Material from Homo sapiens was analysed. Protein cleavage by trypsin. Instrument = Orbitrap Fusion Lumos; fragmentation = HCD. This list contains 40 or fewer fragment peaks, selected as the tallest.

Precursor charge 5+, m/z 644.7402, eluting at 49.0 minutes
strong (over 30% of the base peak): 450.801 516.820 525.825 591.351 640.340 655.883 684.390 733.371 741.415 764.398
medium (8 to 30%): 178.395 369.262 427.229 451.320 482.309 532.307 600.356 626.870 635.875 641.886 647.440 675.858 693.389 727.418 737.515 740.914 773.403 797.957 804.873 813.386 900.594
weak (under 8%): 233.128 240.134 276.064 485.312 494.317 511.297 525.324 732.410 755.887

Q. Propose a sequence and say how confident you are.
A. [TMTpro]-K[TMTpro]PESPYGNLC[Carbamidomethyl]DAPDS[Phospho]PRPVK[TMTpro] - 99%

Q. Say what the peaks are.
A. 451.320: y1, 647.440: y3, 900.594: y5, 450.801: y5^2, 640.340: y8^2, 427.229: y8^3, 675.858: y9^2, 733.371: y10^2, 813.386: y11^2, 737.515: b1, 369.262: b1^2, 482.309: b3^2, 525.825: b4^2, 655.883: b6^2, 684.390: b7^2, 741.415: b8^2, 797.957: b9^2, 485.312: y6-H3PO4^2, 591.351: y8-H3PO4^2, 626.870: y9-H3PO4^2, 764.398: y11-H3PO4^2, 804.873: y11-NH3^2, 516.820: b4-H2O^2, 732.410: b8-H2O^2, 276.064: internal-C[Carbamidomethyl]D

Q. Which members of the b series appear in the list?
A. b1, b3, b4, b6, b7, b8 and b9.